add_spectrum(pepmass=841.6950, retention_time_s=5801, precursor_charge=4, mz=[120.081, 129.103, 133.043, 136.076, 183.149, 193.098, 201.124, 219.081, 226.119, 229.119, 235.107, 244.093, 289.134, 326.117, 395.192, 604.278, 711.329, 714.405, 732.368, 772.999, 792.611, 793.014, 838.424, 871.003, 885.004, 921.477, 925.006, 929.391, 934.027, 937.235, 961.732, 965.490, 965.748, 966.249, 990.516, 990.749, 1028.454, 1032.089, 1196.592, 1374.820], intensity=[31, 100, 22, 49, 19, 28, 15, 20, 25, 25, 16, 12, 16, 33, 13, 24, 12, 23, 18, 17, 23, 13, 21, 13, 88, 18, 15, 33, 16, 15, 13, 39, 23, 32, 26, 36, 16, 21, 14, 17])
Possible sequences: {"DLIPPRLSVKPSAPPAEPLTQQVSEC[+57.0215]KVC[+57.0215]F": 0.60}
What each peak is:
120.081: Imm-F
133.043: Imm-C(cam)
201.124: a2
229.119: b2
326.117: y2
395.192: int(PPAE)
885.004: b17 2+
929.391: y7
1028.454: y8
1032.089: b20-NH3 2+
1374.820: b13

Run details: Protein digestion was performed with Asp-N. Acquisition: HCD on Orbitrap Exploris 480.